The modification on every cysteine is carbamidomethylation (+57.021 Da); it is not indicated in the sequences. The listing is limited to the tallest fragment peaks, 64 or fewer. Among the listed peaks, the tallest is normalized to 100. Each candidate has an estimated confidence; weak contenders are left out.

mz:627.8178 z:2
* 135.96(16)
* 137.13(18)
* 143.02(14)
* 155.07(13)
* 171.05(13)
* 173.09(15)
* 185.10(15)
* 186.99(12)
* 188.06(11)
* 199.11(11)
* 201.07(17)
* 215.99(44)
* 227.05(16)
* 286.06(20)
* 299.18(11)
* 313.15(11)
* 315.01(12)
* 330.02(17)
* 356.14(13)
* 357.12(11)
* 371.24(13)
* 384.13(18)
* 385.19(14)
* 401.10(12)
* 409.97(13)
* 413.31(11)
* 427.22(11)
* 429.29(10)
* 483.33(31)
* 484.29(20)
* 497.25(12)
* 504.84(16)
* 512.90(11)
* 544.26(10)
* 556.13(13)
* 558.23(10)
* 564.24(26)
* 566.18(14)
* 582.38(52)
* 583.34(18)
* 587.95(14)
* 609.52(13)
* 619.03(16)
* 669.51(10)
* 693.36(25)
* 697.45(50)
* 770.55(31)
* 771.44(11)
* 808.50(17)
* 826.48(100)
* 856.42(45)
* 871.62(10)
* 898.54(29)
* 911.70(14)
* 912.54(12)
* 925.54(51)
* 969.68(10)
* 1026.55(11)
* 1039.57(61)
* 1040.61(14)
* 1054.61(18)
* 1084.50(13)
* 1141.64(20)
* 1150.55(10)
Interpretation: NTNVEDVLNAR[+10.0083] - firm, 99%
Modified residues: a heavy SILAC label on R11
Elemental formula: C44[13C]6H85N13[15N]4O20
Monoisotopic mass: 1253.6239 Da
Precursor mass error: -2.3 ppm
Explained intensity: 41%
Bond coverage: 7 of 10
Protein match: Coiled-coil domain-containing protein 43 (CCDC43, Q96MW1)
Species: Homo sapiens
Observed mass: 1253.621 Da
Stretches of unproven order: N1-T2, L8-A10
Explained peaks: y7+ 826.48; y9+ 1039.57; y5+ 582.38; y8+ 925.54; y6+ 697.45; b2+ 215.99; y4+ 483.33; y5+ iso1 583.34; b3+ 330.02; precursor-H2O++ 619.03; y1+ 185.10; y9+ iso1 1040.61; b2-NH3+ 199.11; b3-NH3+ 313.15; b4+ 429.29; b5+ 558.23

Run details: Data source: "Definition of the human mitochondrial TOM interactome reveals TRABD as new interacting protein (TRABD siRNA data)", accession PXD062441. Sample: Homo sapiens. The protease used was trypsin. Tandem mass spectra were obtained on Orbitrap Ascend by means of HCD fragmentation. Fragment tolerance: 0.5 m/z.